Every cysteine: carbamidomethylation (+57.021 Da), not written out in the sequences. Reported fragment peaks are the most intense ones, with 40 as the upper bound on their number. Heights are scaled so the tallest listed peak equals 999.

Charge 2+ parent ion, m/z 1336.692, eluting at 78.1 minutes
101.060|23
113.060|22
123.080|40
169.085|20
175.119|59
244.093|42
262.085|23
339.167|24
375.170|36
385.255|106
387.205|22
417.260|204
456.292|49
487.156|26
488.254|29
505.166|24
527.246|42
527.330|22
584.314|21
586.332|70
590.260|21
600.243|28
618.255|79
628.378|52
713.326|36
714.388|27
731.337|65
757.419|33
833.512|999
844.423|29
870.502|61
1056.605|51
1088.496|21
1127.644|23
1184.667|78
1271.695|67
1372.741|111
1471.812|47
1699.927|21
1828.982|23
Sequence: DQTCLIIEDLVTSGASVLETAAPLR 99%
Chemical formula: C114H194N30O41S | Matched intensity: 46% | Bond coverage: 20 of 24 | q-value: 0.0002 | Neutral mass: 2671.369 Da | Residues whose order the peaks leave open: D1-Q2, T3-C4, S16-V17, P23-L24
Assignments: 1372.741: y14, 385.255: y3, 618.255: b5, 1184.667: y12, 1271.695: y13, 731.337: b6, 870.502: y8, 175.119: y1, 628.378: y6, 1056.605: y10, 456.292: y4, 1471.812: y15, 244.093: b2, 713.326: b6-H2O, 375.170: int(TCL), 757.419: y7, 844.423: b7, 488.254: int(TCLI), 600.243: b5-H2O, 487.156: b4-H2O, 505.166: b4, 262.085: int(TC), 1828.982: y18, 1127.644: y11, 387.205: int(CLI), 527.330: y5, 1699.927: y17, 1088.496: b9, 590.260: a5

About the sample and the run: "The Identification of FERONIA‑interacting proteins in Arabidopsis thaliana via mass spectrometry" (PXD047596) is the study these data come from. Source species: Arabidopsis thaliana. Protease for the digest: trypsin. Precursors were fragmented using HCD; instrument: Q Exactive HF-X.